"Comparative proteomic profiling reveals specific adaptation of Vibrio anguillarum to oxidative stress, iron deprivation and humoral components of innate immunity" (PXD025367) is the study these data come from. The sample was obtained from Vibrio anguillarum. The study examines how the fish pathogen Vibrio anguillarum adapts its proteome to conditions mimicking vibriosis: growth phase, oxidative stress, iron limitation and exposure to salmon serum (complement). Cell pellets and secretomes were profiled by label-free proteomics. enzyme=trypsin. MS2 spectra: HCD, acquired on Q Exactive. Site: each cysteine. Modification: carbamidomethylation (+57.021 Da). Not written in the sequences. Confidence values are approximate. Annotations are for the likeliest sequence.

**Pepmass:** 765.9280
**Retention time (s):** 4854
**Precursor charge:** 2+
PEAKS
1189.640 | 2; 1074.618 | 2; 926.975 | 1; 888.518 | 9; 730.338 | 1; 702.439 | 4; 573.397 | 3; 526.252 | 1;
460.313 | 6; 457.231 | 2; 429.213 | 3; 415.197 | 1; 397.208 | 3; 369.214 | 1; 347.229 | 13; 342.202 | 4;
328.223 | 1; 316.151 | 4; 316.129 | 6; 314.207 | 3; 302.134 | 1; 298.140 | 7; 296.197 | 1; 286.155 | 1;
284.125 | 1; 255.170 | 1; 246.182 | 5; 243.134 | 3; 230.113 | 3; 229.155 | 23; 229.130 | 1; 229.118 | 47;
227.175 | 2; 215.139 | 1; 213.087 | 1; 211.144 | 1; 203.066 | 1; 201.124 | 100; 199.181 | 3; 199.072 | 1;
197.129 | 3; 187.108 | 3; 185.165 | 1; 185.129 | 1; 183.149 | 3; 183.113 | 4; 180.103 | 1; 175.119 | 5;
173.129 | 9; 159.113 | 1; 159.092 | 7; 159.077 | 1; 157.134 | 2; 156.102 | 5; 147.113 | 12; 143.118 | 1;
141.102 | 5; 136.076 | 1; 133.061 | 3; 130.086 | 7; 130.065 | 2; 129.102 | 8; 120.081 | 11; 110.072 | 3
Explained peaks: {"147.113": "y1 +K", "246.182": "y2 +V", "347.229": "y3 +T", "460.313": "y4 +L", "573.397": "y5 +L", "702.439": "y6 +E", "888.518": "y7 +W", "1074.618": "y9 +SV", "1189.640": "y10 +D", "229.118": "b2 +DI", "342.202": "b3 +L", "457.231": "b4 +D", "129.102": "y1-H2O", "130.086": "y1-NH3", "229.155": "y2-NH3", "526.252": "b5-H2O", "201.124": "a2", "314.207": "a3", "159.113": "SV-CO internal", "187.108": "SV internal", "197.129": "LT-H2O internal", "199.181": "IL-CO internal", "203.066": "DS internal", "215.139": "LT internal", "227.175": "IL internal", "243.134": "EL internal", "284.125": "DSV-H2O internal", "286.155": "VW internal", "298.140": "LDS-H2O internal", "302.134": "DSV internal", "316.129": "WE internal", "316.151": "LDS internal", "328.223": "LLT internal", "415.197": "VWE internal", "429.213": "WEL internal", "159.092": "imm. W"}
Call: DILDSVWELLTVK
P(correct): 0.99
Modifications: none
Precursor mass error: +4.8 ppm
Intensity explained: 80%
Bonds covered: 10 of 12
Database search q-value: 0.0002
Observed mass: 1529.841 Da
Order not fixed by the main ion series: D1-I2, S5-V6